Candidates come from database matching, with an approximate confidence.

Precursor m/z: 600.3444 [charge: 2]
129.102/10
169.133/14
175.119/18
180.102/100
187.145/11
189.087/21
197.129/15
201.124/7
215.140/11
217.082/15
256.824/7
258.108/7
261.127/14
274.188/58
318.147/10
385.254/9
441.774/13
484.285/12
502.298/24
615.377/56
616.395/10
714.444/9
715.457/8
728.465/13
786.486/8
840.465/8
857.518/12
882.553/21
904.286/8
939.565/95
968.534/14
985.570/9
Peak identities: 175.119 = y1; 274.188 = y2; 502.298 = y4; 615.377 = y5; 714.444 = y6; 882.553 = y8; 441.774 = y8++; 939.565 = y9; 261.127 = b2; 318.147 = b3; 484.285 = y4-H2O; 197.129 = b2-CH4SO
Plausible peptides: {"LM[Oxidation]GPAVIIDVR": "99%"}
Calculated mass: 1198.6744 Da
Intensity explained: 53%
Backbone bonds with an ion: 7 of 10
Precursor neutral mass: 1198.674 Da

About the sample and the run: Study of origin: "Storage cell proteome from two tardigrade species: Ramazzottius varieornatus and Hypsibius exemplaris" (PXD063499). Species in the dataset: Ramazzottius varieornatus and Hypsibius exemplaris. Sample details: material: storage cells; treatment: starved 48 h. The peptides result from digestion with trypsin. Acquired on Orbitrap Exploris 480 with HCD.